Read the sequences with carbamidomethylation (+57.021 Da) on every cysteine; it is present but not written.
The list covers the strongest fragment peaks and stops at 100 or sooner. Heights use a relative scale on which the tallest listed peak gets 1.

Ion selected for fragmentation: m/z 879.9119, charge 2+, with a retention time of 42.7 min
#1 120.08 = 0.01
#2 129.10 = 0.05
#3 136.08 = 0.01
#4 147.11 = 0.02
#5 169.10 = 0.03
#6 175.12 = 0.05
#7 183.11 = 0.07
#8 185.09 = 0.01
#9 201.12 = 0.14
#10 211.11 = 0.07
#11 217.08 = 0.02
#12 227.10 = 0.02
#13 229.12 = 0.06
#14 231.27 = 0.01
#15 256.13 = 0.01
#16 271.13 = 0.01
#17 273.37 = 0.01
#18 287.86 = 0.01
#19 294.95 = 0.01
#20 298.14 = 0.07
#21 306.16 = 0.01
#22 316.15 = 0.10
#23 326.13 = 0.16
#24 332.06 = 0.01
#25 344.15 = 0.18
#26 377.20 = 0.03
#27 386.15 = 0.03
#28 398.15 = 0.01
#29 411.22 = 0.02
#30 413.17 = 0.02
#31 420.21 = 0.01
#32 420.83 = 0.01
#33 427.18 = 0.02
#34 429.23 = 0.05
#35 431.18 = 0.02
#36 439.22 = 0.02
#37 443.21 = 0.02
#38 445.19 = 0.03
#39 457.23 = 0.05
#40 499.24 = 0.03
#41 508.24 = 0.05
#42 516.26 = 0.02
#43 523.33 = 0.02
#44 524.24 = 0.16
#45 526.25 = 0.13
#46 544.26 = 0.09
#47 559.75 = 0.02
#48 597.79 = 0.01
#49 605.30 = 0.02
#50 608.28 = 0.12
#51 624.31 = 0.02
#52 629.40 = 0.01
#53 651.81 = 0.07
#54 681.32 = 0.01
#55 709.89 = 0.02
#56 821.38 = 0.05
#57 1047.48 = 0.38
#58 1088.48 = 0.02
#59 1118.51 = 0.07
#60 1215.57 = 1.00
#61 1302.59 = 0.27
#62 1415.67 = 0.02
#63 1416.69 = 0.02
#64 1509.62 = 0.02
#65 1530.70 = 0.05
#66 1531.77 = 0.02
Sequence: EVDLSPAPESEVEAMR (confidence 0.99)
Modified residues: none; Elemental formula: C73H119N19O29S; Calculated monoisotopic mass: 1757.8142 Da; Precursor mass error: -2.8 ppm; Protein match: Protein AAR2 homolog (AAR2, Q9Y312); Species: Homo sapiens; Measured neutral mass: 1757.809 Da
Identified fragments: 175.12 is y1 | 306.16 is y2 | 377.20 is y3 | 605.30 is y5 | 821.38 is y7 | 1047.48 is y9 | 524.24 is y9++ | 1118.51 is y10 | 559.75 is y10++ | 1215.57 is y11 | 608.28 is y11++ | 1302.59 is y12 | 651.81 is y12++ | 1415.67 is y13 | 1530.70 is y14 | 229.12 is b2 | 344.15 is b3 | 457.23 is b4 | 544.26 is b5 | 211.11 is b2-H2O | 326.13 is b3-H2O | 439.22 is b4-H2O | 526.25 is b5-H2O | 201.12 is a2 | 316.15 is a3 | 429.23 is a4 | 516.26 is a5 | 169.10 is int(PA) | 185.09 is int(SP) | 217.08 is int(ES) | 227.10 is int(PE) | 256.13 is int(SPA) | 298.14 is int(APE) | 445.19 is int(ESEV)

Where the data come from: Organism(s): Homo sapiens. Fragmentation was carried out by HCD.